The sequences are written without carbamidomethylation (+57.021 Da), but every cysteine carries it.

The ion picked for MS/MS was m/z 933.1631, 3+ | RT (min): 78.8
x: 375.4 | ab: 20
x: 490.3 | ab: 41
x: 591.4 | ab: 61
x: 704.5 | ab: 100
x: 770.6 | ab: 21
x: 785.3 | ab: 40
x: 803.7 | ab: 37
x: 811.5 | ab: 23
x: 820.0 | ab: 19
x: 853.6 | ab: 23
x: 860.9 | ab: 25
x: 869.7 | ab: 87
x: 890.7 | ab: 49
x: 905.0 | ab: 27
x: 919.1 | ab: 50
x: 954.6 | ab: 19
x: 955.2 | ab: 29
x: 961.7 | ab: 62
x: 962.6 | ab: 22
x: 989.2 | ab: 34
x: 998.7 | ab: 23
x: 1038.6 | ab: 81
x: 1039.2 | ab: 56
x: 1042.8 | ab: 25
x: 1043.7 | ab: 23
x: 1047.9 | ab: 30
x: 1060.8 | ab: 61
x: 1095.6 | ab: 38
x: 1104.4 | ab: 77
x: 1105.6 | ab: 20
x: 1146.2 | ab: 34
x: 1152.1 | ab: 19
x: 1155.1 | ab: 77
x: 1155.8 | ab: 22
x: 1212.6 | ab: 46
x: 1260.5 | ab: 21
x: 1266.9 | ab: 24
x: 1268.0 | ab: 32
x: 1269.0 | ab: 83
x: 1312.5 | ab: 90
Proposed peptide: VVYATHSLNPLENEAVVASVLTDLSR
P(correct): 90%
Mods: none; Calculated monoisotopic mass: 2796.4658 Da; Mass error: +0.6 ppm; Matched intensity: 67%; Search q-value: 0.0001; From protein: SAM-dependent MTase RsmB/NOP-type domain-containing protein (Tb11.01.8230, Q381D3); Organism: Trypanosoma brucei; Precursor neutral mass: 2796.467 Da
Matched peaks: y6 (704.5), b25^2 (1312.5), b16^2 (869.7), b24^2 (1269.0), b20-18^2 (1038.6), b21^2 (1104.4), y9 (961.7), y10 (1060.8), y5 (591.4), b17^2 (919.1), y8 (890.7), b23^2 (1212.6), y4 (490.3), y7 (803.7), b19-18^2 (989.2), b20^2 (1047.9), y10-18 (1042.8), b8-18 (853.6), y9 M+1 (962.6), y3 (375.4), b15^2 (820.0), b18^2 (954.6)

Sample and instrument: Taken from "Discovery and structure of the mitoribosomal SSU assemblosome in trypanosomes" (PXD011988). The sample was obtained from Trypanosoma brucei brucei TREU927. Conditions of this sample: strain: TREU927; material: affinity-purified mitoribosomal small subunit assembly intermediate. The enzyme used for digestion was trypsin. The experiment used LTQ Orbitrap Elite as its mass spectrometer. Fragment tolerance: 0.5 m/z.